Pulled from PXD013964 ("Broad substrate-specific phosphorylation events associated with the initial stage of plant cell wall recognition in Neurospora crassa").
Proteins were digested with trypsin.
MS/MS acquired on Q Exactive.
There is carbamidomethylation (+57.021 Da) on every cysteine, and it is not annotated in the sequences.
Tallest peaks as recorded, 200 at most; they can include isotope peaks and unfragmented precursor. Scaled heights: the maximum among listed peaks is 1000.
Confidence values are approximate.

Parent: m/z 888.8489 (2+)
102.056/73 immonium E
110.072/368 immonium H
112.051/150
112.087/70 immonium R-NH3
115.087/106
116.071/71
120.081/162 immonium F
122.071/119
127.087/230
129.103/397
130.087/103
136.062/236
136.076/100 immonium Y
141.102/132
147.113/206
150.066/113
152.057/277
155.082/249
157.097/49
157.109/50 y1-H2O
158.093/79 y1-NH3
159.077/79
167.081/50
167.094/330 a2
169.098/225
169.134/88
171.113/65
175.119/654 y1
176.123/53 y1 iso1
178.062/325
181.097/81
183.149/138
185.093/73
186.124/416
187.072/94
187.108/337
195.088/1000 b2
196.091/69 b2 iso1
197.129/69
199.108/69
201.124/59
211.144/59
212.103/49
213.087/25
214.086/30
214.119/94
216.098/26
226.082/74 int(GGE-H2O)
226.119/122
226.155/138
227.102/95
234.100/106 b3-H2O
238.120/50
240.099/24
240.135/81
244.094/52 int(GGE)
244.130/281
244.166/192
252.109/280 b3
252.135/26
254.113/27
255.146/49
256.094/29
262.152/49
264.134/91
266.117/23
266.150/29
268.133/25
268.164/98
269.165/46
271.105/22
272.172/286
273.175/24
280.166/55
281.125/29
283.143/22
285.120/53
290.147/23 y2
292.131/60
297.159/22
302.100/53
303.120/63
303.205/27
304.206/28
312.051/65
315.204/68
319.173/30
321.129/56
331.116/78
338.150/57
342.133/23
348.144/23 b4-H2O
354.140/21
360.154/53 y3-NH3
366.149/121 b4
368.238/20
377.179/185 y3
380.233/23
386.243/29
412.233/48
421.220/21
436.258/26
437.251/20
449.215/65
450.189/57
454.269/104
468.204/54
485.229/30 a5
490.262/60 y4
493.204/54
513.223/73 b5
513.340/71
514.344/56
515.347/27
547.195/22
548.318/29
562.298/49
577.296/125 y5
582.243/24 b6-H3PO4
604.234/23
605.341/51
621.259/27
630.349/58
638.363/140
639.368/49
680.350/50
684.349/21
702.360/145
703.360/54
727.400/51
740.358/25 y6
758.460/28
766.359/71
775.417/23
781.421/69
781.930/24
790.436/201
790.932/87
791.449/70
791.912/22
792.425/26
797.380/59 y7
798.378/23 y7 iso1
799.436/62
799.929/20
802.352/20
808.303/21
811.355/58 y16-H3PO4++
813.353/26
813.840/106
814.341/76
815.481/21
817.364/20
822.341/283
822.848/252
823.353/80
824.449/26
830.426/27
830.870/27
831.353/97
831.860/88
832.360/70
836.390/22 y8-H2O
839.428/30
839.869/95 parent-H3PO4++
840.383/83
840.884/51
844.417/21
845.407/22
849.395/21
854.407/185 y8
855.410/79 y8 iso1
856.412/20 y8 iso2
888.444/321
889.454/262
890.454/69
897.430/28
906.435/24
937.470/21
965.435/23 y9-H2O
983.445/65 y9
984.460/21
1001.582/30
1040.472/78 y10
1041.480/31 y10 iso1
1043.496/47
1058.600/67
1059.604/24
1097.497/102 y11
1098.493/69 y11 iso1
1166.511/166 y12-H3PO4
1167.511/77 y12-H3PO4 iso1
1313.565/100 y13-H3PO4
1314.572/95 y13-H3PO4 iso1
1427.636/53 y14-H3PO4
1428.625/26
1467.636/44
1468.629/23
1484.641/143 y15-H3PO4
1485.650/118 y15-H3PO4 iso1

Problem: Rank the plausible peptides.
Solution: GHGNFS[Phospho]GGEGGYSISDR - 0.99

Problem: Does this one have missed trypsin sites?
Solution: The peptide contains none.

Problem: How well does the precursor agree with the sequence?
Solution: The calculated value is m/z 888.8523, and the resulting error is -3.8 ppm.

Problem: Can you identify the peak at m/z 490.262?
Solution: The m/z 490.262 peak is y4, meaning the last 4 residues (ISDR), charge 1+.

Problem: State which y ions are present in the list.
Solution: y1, y2, y3, y4, y5, y6, y7, y8, y9, y10 and y11.